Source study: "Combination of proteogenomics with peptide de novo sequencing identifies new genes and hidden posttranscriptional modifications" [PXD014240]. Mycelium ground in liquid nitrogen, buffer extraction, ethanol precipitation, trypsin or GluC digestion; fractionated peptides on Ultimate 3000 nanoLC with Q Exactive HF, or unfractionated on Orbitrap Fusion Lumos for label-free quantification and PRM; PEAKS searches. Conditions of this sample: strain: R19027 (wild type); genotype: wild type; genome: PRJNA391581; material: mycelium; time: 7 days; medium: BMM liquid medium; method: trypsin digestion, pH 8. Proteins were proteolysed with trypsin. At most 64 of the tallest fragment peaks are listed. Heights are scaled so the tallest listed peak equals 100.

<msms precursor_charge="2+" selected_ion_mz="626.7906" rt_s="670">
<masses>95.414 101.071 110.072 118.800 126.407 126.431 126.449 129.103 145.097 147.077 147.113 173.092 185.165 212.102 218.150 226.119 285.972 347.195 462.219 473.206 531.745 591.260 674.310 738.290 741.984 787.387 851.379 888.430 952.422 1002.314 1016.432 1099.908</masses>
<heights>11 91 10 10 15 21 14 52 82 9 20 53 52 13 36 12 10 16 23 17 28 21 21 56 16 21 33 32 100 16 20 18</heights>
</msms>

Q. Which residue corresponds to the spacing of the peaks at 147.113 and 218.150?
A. With a residue mass of 71.037, alanine (A) matches the gap of 71.037.

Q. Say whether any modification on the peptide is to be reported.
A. Yes. Modification(s): oxidation on M6.

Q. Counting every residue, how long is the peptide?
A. It contains 11 residues.

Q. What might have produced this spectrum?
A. TAQTLM[Oxidation]EDEAK (confidence 0.99)

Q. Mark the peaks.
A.
147.113: y1
218.150: y2
347.195: y3
462.219: y4
591.260: y5
738.290: y6
851.379: y7
952.422: y8
173.092: b2
129.103: y1-H2O
787.387: y7-CH4SO
888.430: y8-CH4SO
531.745: y9-H2O++
145.097: a2
101.071: Q immonium

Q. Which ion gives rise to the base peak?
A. m/z 952.422 is assigned as y8, that is, the last 8 residues (TLMEDEAK), charge 1+.

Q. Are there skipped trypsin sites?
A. No, none.

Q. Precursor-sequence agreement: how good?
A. Since the calculated m/z is 626.7899, the error works out to +1.1 ppm.